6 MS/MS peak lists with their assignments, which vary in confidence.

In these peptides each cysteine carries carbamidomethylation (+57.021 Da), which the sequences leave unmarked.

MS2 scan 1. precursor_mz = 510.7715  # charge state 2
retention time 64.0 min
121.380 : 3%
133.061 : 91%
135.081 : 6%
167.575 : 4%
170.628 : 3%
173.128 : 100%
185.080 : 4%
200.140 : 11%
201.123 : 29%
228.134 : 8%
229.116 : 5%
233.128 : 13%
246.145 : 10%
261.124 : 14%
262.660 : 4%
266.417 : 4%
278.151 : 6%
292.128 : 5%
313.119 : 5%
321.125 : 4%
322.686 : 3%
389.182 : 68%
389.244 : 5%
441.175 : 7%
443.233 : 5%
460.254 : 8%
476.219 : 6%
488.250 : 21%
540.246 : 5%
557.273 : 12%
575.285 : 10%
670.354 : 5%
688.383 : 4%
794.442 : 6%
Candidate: no confident match

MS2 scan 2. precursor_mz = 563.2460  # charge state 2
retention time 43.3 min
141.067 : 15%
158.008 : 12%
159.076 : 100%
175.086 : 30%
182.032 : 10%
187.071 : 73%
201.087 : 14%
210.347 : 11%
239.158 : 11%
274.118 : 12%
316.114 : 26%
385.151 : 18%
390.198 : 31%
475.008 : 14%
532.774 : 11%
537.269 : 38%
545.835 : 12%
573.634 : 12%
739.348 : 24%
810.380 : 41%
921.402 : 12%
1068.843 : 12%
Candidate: unidentified

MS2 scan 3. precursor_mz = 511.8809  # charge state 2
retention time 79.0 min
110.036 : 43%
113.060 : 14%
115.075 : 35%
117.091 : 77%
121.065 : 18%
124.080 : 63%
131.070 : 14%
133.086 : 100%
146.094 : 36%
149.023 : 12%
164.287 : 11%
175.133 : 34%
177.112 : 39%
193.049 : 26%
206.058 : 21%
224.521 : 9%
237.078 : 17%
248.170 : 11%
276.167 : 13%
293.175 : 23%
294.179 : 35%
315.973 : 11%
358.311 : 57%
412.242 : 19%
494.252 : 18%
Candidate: not identified

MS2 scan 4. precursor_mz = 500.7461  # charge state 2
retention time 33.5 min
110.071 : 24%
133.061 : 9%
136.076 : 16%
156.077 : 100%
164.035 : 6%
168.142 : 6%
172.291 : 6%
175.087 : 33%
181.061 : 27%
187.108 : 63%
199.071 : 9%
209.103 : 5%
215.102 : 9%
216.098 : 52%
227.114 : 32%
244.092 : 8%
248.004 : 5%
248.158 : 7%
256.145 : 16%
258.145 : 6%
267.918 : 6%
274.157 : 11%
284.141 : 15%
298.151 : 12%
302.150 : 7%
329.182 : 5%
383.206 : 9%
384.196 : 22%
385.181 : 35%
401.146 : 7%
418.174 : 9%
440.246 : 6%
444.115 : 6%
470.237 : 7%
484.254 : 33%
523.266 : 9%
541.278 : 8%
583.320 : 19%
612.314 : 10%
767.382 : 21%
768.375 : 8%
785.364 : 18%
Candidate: no confident match

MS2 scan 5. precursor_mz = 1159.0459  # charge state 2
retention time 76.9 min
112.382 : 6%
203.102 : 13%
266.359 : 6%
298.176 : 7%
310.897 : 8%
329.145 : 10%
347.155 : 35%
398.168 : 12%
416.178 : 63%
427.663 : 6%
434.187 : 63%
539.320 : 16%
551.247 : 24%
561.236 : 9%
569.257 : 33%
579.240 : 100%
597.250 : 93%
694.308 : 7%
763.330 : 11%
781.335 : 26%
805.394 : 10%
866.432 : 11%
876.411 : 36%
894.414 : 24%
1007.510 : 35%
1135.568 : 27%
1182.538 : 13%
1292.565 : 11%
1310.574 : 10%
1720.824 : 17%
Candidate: no confident match

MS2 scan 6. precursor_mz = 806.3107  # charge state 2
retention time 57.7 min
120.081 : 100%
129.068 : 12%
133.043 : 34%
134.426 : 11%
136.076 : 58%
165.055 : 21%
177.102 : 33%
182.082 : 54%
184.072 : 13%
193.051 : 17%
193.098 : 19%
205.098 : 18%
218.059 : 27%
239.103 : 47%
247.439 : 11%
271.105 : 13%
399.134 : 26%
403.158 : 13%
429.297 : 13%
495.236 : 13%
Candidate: none found

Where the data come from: The sample was taken from Homo sapiens. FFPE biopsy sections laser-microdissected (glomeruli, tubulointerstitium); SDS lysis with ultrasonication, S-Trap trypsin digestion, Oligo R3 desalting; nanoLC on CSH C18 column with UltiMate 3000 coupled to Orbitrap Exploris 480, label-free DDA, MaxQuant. The sample was digested using trypsin. MS2 spectra: HCD, acquired on Orbitrap Exploris 480.